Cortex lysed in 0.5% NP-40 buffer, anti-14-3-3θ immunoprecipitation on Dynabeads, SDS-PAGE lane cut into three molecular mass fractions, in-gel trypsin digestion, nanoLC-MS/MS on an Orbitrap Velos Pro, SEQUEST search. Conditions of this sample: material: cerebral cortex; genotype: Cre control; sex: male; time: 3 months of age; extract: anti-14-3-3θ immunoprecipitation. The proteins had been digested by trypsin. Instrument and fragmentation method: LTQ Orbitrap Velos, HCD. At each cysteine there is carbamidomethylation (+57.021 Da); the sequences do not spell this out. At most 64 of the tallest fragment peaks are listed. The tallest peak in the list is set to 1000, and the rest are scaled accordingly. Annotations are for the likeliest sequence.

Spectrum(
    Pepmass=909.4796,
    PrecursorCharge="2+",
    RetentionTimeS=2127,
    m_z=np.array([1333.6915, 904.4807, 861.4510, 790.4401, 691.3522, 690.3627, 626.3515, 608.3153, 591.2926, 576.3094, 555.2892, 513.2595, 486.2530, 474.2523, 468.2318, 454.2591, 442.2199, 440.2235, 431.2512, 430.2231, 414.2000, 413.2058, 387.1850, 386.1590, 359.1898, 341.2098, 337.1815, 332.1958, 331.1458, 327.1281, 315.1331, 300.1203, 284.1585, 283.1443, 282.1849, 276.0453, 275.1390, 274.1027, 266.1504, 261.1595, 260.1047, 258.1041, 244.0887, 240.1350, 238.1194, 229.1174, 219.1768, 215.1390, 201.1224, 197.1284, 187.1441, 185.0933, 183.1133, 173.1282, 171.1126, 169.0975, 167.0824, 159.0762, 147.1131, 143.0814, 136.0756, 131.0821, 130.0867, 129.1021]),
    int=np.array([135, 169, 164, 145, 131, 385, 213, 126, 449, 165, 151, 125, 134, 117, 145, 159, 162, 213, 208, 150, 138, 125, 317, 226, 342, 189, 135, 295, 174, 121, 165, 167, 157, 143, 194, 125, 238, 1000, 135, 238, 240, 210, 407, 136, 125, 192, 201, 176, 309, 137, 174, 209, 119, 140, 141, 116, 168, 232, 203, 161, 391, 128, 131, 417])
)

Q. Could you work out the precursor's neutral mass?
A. First m/z − 1.00728, then × 2: 1816.945 Da.

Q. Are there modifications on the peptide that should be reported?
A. Negative.

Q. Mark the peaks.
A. 129.1021: y1-H2O; 130.0867: y1-NH3; 143.0814: b2; 147.1131: y1; 258.1041: b3; 261.1595: y2; 332.1958: y3; 591.2926: y5; 690.3627: y6; 904.4807: y8; 1333.6915: y13

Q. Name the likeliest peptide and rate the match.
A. AADQVATGTVTIVCVANK, probability 99%

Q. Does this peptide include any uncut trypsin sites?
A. Zero.